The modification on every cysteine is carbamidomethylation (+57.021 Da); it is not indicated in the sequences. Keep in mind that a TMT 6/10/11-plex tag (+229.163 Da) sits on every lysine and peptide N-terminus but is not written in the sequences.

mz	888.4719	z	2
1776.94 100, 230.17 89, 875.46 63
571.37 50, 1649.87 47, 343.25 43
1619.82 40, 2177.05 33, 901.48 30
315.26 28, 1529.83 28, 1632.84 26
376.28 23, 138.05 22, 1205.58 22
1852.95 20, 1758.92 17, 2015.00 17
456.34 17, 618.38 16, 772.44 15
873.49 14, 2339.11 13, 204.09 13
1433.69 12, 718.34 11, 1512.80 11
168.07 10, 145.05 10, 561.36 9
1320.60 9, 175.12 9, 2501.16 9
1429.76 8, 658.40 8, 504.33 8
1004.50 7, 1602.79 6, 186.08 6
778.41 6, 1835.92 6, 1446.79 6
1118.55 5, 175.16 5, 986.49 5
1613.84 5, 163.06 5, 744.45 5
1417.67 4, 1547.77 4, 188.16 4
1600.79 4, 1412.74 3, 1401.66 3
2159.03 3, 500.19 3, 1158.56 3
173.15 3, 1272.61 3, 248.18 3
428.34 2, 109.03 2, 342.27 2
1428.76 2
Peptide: ILDSNEPCGGQK, very high
Theoretical neutral mass: 1774.9289 Da; Precursor mass error: +0.2 ppm; Share of listed intensity explained: 49%; Cleavages seen: 11 of 11; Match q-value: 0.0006; Organism: Homo sapiens; Observed mass: 1774.929 Da
Annotation:
376.28 → y1
504.33 → y2
561.36 → y3
618.38 → y4
778.41 → y5
875.46 → y6
1004.50 → y7
1118.55 → y8
1205.58 → y9
1320.60 → y10
1433.69 → y11
343.25 → b1
456.34 → b2
571.37 → b3
658.40 → b4
772.44 → b5
901.48 → b6
1158.56 → b8
1272.61 → b10
986.49 → y7-H2O
315.26 → a1
428.34 → a2
744.45 → a5
873.49 → a6
500.19 → internal PCGGQ
230.17 → intact tag

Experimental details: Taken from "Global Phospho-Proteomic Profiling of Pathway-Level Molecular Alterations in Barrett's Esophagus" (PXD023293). Organism of origin: Homo sapiens. enzyme=trypsin. Instrument = Q Exactive HF-X. Fragments with a clear isotope pattern were recalculated as singly charged ions.